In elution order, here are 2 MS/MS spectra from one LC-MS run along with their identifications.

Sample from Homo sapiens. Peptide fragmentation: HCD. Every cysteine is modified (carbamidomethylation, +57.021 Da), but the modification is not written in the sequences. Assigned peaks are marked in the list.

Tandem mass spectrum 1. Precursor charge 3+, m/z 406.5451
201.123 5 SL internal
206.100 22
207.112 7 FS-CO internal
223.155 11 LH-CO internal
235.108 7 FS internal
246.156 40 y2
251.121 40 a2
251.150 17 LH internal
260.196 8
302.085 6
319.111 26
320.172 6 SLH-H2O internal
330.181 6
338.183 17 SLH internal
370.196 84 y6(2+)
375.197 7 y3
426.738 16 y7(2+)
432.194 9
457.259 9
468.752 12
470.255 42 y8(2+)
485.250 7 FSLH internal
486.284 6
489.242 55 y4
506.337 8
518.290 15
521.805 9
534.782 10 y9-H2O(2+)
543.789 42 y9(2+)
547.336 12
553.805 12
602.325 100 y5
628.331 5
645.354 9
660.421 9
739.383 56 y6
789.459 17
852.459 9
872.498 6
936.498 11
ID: MFSLHLNEAR - 99%
Calculated mass: 1216.6023 Da; Intensity explained: 72%
Probably mixed in: IAVM(+15.99)ELFRPK (3+, m/z 407.24): 547.336 y4, 660.421 y5, 789.459 y6, 936.498 y7

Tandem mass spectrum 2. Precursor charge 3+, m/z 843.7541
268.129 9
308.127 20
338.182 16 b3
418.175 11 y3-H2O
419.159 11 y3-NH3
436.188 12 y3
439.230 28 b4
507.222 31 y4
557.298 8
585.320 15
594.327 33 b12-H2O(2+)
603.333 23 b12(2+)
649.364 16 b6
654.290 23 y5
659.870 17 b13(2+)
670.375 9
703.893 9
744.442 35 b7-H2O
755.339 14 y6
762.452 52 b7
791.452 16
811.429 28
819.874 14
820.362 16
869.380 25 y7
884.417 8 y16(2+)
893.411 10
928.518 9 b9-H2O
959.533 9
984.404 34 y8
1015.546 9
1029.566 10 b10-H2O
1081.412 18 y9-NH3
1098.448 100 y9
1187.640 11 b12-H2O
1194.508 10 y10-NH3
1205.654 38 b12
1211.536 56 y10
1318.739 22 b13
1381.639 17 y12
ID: TVHTPLLPSTTGLLNDNTFAQ(+0.98)CK - 90%
Calculated mass: 2528.2581 Da; Intensity explained: 80%